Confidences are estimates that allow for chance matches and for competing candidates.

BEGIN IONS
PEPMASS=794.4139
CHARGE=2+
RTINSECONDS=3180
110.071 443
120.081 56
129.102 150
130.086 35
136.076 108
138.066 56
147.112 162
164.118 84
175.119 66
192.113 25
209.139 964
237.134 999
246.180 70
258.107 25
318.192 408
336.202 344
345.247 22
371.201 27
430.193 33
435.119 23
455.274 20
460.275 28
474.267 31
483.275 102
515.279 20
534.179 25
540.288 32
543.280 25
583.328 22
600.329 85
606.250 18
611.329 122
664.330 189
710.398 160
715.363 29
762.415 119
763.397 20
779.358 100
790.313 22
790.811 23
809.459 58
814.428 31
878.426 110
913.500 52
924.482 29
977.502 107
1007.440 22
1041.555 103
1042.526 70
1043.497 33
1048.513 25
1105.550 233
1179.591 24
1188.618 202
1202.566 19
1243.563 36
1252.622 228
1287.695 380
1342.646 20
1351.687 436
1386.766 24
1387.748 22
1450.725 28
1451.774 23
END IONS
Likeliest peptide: HVVFGAVVDGM(ox)DVVK
Conf.: 99%
Mods: oxidation on M11
Error: +0.4 ppm
Explained intensity: 88%
Backbone bonds with an ion: 12 of 14
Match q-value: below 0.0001
Protein match: Peptidyl-prolyl cis-trans isomerase (100114083, K7IM71)
Protein's organism: Nasonia vitripennis
Peaks accounted for: 110.07 immonium H, 120.08 immonium F, 129.10 y1-H2O, 130.09 y1-NH3, 147.11 y1, 209.14 a2, 237.13 b2, 246.18 y2, 318.19 b3-H2O, 336.20 b3, 345.25 y3, 435.12 internal DGM(ox)D, 455.27 a4, 460.28 y4, 483.28 b4, 540.29 b5, 600.33 y6-CH4SO, 611.33 b6, 664.33 y6, 710.40 b7, 715.36 y7-CH4SO, 762.42 p-CH4SO^2, 779.36 y7, 809.46 b8, 814.43 y8-CH4SO, 878.43 y8, 913.50 y9-CH4SO, 924.48 b9, 977.50 y9, 1041.56 y11-CH4SO, 1105.55 y11, 1188.62 y12-CH4SO, 1243.56 b12, 1252.62 y12, 1287.70 y13-CH4SO, 1342.65 b13, 1351.69 y13, 1386.77 y14-CH4SO

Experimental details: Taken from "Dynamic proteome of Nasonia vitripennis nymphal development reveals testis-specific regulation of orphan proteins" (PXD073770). The sample was prepared from Nasonia vitripennis. Proteolysis: trypsin. For these measurements the instrument was Q Exactive HF.